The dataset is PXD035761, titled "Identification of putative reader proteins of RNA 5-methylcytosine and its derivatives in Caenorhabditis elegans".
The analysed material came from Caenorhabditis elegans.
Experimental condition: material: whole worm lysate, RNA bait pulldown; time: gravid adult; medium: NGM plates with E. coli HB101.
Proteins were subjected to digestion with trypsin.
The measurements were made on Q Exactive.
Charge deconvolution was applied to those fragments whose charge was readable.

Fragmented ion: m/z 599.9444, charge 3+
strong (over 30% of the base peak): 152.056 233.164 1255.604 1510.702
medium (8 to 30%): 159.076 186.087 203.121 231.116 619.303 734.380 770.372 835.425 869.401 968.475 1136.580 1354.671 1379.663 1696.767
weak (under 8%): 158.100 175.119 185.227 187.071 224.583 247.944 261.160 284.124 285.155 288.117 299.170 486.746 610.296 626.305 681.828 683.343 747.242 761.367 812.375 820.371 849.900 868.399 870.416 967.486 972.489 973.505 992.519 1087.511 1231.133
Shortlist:
#1 TGEMQDLRNEYNTAR [99%]
Calculated monoisotopic mass: 1796.8112 Da
Intensity explained: 24%
Bond coverage: 7 of 14
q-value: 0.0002
Protein: rRNA biogenesis protein RRP36 (CELE_T22H9.1, Q8MNX1)
Location: 337-351
Protein's organism: Caenorhabditis elegans
Order taken from the database: L7-A14
Peaks accounted for: y12 1510.702, y9 1136.580, y11 1379.663, y14 1696.767, b2 159.076, y13++ 820.371, y1 175.119, y11-NH3++ 681.828, y10++ 626.305, b3 288.117